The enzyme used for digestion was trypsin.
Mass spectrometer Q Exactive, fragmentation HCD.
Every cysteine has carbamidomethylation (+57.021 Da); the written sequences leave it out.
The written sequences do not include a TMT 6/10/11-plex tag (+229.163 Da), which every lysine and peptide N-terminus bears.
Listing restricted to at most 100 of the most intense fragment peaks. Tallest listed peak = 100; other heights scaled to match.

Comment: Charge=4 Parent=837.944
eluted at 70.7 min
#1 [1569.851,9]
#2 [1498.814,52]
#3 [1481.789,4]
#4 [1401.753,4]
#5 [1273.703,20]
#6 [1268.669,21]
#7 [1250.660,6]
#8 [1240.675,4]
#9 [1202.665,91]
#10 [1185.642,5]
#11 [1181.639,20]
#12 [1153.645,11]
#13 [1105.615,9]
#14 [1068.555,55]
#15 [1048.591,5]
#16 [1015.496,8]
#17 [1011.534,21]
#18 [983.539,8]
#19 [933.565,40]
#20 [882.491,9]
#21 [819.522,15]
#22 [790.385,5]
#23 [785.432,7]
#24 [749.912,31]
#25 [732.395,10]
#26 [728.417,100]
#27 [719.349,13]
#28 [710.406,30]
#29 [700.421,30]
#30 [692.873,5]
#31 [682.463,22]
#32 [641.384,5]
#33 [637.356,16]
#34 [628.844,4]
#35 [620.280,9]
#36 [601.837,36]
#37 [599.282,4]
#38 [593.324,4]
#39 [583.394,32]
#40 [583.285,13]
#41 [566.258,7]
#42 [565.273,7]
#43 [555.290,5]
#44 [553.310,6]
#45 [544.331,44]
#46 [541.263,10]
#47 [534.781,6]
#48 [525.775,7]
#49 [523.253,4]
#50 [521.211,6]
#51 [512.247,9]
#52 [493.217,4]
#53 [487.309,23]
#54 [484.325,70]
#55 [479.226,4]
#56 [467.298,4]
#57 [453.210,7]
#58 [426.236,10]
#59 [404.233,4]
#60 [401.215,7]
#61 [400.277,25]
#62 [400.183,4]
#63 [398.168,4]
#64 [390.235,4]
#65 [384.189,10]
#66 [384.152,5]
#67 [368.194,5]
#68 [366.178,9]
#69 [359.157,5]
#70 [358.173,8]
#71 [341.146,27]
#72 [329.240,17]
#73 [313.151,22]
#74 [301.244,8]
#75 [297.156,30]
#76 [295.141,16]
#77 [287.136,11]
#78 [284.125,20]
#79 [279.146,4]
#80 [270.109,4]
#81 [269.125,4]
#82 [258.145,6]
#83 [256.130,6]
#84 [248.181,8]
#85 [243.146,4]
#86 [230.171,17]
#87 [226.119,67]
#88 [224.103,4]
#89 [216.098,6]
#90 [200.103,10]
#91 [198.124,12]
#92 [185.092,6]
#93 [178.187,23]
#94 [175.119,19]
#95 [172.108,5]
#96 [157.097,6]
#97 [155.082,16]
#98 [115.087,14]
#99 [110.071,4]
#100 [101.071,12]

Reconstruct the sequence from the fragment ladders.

The precursor, m/z 837.944 with charge state 4+, has neutral mass 3347.747 Da.

y series, C-terminal end first, starting from the mass of water plus a proton (19.018):
y1 175.119: +156.101 = R
y 484.325: +309.206 = an open gap
y 583.394: +99.069 = V
y 682.463: +99.069 = V
y 819.522: +137.059 = H
y 933.565: +114.043 = N
y 1048.591: +115.026 = D
y 1105.615: +57.024 = G
y 1202.665: +97.050 = P
y 1273.703: +71.038 = A
y 1401.753: +128.050 = Q
y 1498.814: +97.061 = P
y 1569.851: +71.037 = A
Delta mass, final y ion to intact peptide (MH+): 1778.90 = an open gap

Start at 1.007 (a proton) and follow the b series from the N-terminus:
b1 329.240: +328.233 = V with the terminal +229.16
b2 400.277: +71.037 = A
b3 487.309: +87.032 = S
b4 544.331: +57.022 = G
b5 641.384: +97.053 = P
b6 728.417: +87.033 = S
b8 882.491: +154.074 = a mass that would fit G + P
b9 1011.534: +129.043 = E
b10 1068.555: +57.021 = G
b11 1181.639: +113.084 = L/I
b12 1268.669: +87.030 = S

Across the two ladders, b 1268.669 to the complement of y 1569.851: 511.24 = an open gap

These steps get as far as VASGPS[gap 154.074]EGLS[gap 511.24]APQAPGDNHVV[gap 309.206]R, leaving the gaps open. L is written for L/I.

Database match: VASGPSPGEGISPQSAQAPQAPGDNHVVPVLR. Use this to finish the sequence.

Gap 154.074 -> PG (154.074)
Gap 511.24 -> PQSAQ (511.239)
Gap 309.206 -> PVL (309.205)
Calculated mass 3347.743 Da; observed 3347.747 Da.

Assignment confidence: near certain, 99%
Assigned peaks:
b6: 728.417
y11: 1202.665
y4: 484.325
internal PQ: 226.119
b10: 1068.555
y14: 1498.814
b4: 544.331
y8: 933.565
y11 2+: 601.837
y5: 583.394
y14 2+: 749.912
a6: 700.421
internal QAP: 297.156
b6-H2O: 710.406
internal PGEG: 341.146
b2: 400.277
b3: 487.309
internal SPQ: 313.151
y6: 682.463
b9: 1011.534
b12: 1268.669
y12: 1273.703
b11: 1181.639
internal PGE: 284.125
y1: 175.119
intact tag: 230.171
b1: 329.240
internal GP: 155.082
internal SPQ-H2O: 295.141
y12 2+: 637.356
y7: 819.522
internal PQSAQA: 583.285
internal PQ-CO: 198.124
imm(Q): 101.071
a11: 1153.645
internal QSA: 287.136
internal PQSA: 384.189
internal AQ: 200.103
internal ISPQ: 426.236
internal PGEGIS: 541.263
y10: 1105.615
y15: 1569.851
internal PQSAQ: 512.247
internal PGDNHV: 620.280
b8: 882.491
a1: 301.244
a9: 983.539
internal SAQA: 358.173
y15 2+: 785.432
internal PQAPGD: 566.258
b12-H2O: 1250.660
internal QS: 216.098
internal GIS: 258.145
internal PS-CO: 157.097
internal PGDNH: 521.211
internal PS: 185.092
y10 2+: 553.310
y9: 1048.591
y11-NH3: 1185.642
internal PGDN: 384.152
internal AQ-CO: 172.108
y13-NH3 2+: 692.873
b5: 641.384
internal AQAP: 368.194
imm(H): 110.071
a12: 1240.675
y14-NH3: 1481.789
y4-NH3: 467.298
y13: 1401.753
internal SPQS: 400.183
internal PGD: 270.109
internal QSA-H2O: 269.125
y11-NH3 2+: 593.324
y12-NH3 2+: 628.844